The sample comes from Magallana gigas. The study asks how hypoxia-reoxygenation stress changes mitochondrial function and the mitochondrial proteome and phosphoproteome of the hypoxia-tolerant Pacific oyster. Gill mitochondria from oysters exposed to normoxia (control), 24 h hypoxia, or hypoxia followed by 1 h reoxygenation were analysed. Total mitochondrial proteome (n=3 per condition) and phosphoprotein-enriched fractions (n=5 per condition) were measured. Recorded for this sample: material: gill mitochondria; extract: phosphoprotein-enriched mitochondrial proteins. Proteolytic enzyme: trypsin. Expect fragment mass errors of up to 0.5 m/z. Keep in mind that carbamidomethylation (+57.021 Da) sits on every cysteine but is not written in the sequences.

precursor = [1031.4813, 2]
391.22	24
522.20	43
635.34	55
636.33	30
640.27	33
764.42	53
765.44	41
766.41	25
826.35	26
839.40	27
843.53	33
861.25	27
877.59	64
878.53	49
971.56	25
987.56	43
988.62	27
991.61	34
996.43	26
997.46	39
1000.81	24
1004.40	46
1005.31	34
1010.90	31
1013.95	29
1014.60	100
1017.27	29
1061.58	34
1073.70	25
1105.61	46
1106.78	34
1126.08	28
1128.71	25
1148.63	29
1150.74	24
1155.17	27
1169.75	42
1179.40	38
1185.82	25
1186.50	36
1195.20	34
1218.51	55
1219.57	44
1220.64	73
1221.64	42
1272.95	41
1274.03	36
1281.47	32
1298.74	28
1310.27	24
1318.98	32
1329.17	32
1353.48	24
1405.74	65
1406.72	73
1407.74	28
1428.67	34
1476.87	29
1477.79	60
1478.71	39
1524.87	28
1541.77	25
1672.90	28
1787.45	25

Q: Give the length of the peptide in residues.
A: The peptide has 17 residues.

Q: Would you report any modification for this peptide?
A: No modification to report.

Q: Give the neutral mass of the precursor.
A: The expression (m/z − 1.00728) × 2 evaluates to 2060.948 Da.

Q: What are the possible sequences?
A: DNLNEAWNDLLELMDTR
Reliability: 99%

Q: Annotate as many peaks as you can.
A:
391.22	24 [y3]
522.20	43 [y4]
635.34	55 [y5]
636.33	30 [y5 13C]
640.27	33 [b6-NH3]
764.42	53 [y6]
765.44	41 [?]
766.41	25 [?]
826.35	26 [b7-NH3]
839.40	27 [?]
843.53	33 [b7]
861.25	27 [?]
877.59	64 [y7]
878.53	49 [?]
971.56	25 [?]
987.56	43 [?]
988.62	27 [?]
991.61	34 [?]
996.43	26 [?]
997.46	39 [?]
1000.81	24 [?]
1004.40	46 [?]
1005.31	34 [?]
1010.90	31 [?]
1013.95	29 [?]
1014.60	100 [?]
1017.27	29 [?]
1061.58	34 [?]
1073.70	25 [?]
1105.61	46 [y9]
1106.78	34 [y9 13C]
1126.08	28 [?]
1128.71	25 [?]
1148.63	29 [?]
1150.74	24 [?]
1155.17	27 [?]
1169.75	42 [?]
1179.40	38 [?]
1185.82	25 [?]
1186.50	36 [?]
1195.20	34 [?]
1218.51	55 [?]
1219.57	44 [?]
1220.64	73 [?]
1221.64	42 [?]
1272.95	41 [?]
1274.03	36 [?]
1281.47	32 [?]
1298.74	28 [b11]
1310.27	24 [?]
1318.98	32 [?]
1329.17	32 [?]
1353.48	24 [?]
1405.74	65 [y11]
1406.72	73 [?]
1407.74	28 [?]
1428.67	34 [?]
1476.87	29 [y12]
1477.79	60 [?]
1478.71	39 [?]
1524.87	28 [?]
1541.77	25 [?]
1672.90	28 [?]
1787.45	25 [?]

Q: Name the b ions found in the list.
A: b7 and b11.